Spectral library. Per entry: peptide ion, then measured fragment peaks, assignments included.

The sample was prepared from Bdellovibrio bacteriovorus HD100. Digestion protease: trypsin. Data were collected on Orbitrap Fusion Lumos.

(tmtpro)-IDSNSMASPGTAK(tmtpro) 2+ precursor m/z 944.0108
119.2456 6
180.6893 6
204.4525 5
226.8219 100
230.1699 11
281.9771 6
292.3110 6
305.2149 6 [tag ion]
418.3002 15 [b1]
451.3197 13 [y1]
464.0488 6
522.3550 10 [y2]
533.3228 15 [b2]
596.7466 6
620.3595 7 [b3]
745.2169 9
745.2946 7
777.4764 31 [y5]
821.4333 8 [b5]
864.5178 13 [y6]
1023.5114 8 [b7]
1110.5424 10 [b8]
1111.5377 15
1300.5985 6
1430.7458 7
1730.8910 32
How sure: almost certain, 99%

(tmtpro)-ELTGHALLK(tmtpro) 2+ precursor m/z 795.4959
226.8218 21
230.1700 18
232.1770 5
233.1793 7
305.2143 16 [tag ion]
388.2886 7
406.2624 5 [a1]
421.7380 6 [b5++]
434.2567 46 [b1]
451.3198 73 [y1]
457.2564 10 [b6++]
480.2554 5
513.7983 4 [b7++]
519.3467 4 [a2]
538.3525 4
547.3406 27 [b2]
564.4036 36 [y2]
566.2905 4
593.3391 6
595.3730 26
604.3633 3
620.3943 4 [a3]
643.3946 3
648.3884 23 [b3]
677.4879 38 [y3]
705.4103 26 [b4]
748.5245 44 [y4]
752.5076 6
760.4155 4
777.4378 8
786.4910 20 [prec-H2O++]
814.4734 20 [a5]
842.4681 56 [b5]
866.4536 3
869.4692 3
871.4741 4
885.5048 4 [a6]
885.5932 16
886.5193 3
913.5054 54 [b6]
942.6053 27 [y6]
978.5392 4
979.5394 4
982.5464 6
984.5587 4
998.5968 6 [a7]
1026.5885 49 [b7]
1043.6532 19 [y7]
1111.6877 7
1139.6738 42 [b8]
1156.7347 19 [y8]
1157.6942 6
1275.7357 3
1279.7537 3
1285.7797 7
1357.8175 8
1360.8237 13
1411.8333 10
1414.8431 11
1416.8572 6
1428.8522 62
1429.8500 91
1432.8602 100
1434.8674 64
How sure: almost certain, 99%

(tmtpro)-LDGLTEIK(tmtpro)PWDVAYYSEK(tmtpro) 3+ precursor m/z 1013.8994
200.3201 5
226.8170 100
226.8330 23
230.1693 8
233.1794 12
248.8900 6
305.2135 15 [tag ion]
345.4554 6
388.2867 13
390.3029 7 [a1]
418.2975 13 [b1]
451.3189 16 [y1]
533.3241 25 [b2]
667.3939 24 [y3]
703.4318 10 [b4]
725.9493 6
739.9550 70 [b8++]
745.4440 10
804.4827 7 [b5]
830.4555 13 [y4]
868.0222 12
933.5210 19 [b6]
939.0294 36 [b11++]
988.5712 19 [b12++]
993.5204 17 [y5]
998.0473 7
1024.0896 13 [b13++]
1024.5900 23 [b13++ isotope]
1046.5964 7 [b7]
1064.5590 26 [y6]
1106.1196 7
1163.6208 11 [y7]
1164.6265 12 [y7 isotope]
1440.2814 24
1442.2764 39
1478.9045 12 [b8]
1561.7826 24 [y10]
1562.7902 26 [y10 isotope]
2946.9270 11
2981.4958 17
2982.1912 13
How sure: almost certain, 99%

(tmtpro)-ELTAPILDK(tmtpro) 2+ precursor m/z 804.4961
226.8143 14
226.8304 12
230.1698 12
232.1767 3
233.1790 7
288.2019 4
305.2137 14 [tag ion]
388.2874 7
406.2614 8 [a1]
434.2564 56 [b1]
439.2531 5 [PILD internal]
450.3177 3
451.3192 68 [y1]
519.3440 7 [a2]
546.3369 2
547.3398 35 [b2]
566.3459 32 [y2]
604.3533 6
620.3937 6 [a3]
630.3771 11 [b3-H2O]
647.3969 3
648.3881 57 [b3]
660.4017 3
675.3991 6
679.4296 34 [y3]
691.4291 11 [a4]
701.4129 20 [b4-H2O]
718.4229 3
719.4246 81 [b4]
728.4334 9
732.4404 9
734.4487 5
792.5122 4 [y4]
795.4908 9 [prec-H2O++]
800.4655 3
816.4762 9 [b5]
871.5548 3 [y5-H2O]
888.5621 3
889.5663 100 [y5]
901.5773 5
929.5622 25 [b6]
942.5828 2
960.6028 28 [y6]
996.5362 2
997.5248 3
1002.5524 2
1014.6449 2 [a7]
1042.6453 12 [b7]
1061.6490 17 [y7]
1157.6709 22 [b8]
1174.7322 17 [y8]
1175.7194 3
1293.7327 2
1303.7695 7
1375.8097 3
1376.8331 2
1378.8142 8
1428.8418 3
1429.8252 6
1434.8579 3
1446.8485 38
1447.8475 52
1450.8569 49
1452.8661 39
How sure: almost certain, 99%

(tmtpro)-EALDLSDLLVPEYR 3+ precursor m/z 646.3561
155.0812 7
157.1696 5
169.7083 6
175.1181 10 [y1]
226.8139 83
226.8301 67
227.1019 21 [PE internal]
229.1168 6 [LD internal]
242.0734 5
243.4094 6
267.1464 4
284.1233 9
316.1478 5 [DLS internal]
332.1756 5 [y5++]
338.1807 26 [y2]
367.2057 8
390.1647 6 [PEY internal]
423.7477 11
434.2565 14 [b1]
458.2598 11
467.2617 6
477.0836 5
491.3122 9
505.2927 24 [b2]
531.2865 21
547.2491 14 [y4-NH3]
564.2749 69 [y4]
604.3975 16
618.3742 22 [b3]
663.3433 38 [y5]
669.0145 6
682.4387 5
732.4581 8
733.4026 100 [b4]
745.4630 7
776.4264 48 [y6]
810.2364 5
846.4924 7 [b5]
861.5012 14
889.5114 9 [y7]
1004.5395 13 [y8]
1030.5376 5 [b7-H2O]
1048.5436 52 [b7]
1161.6384 7 [b8]
How sure: almost certain, 99%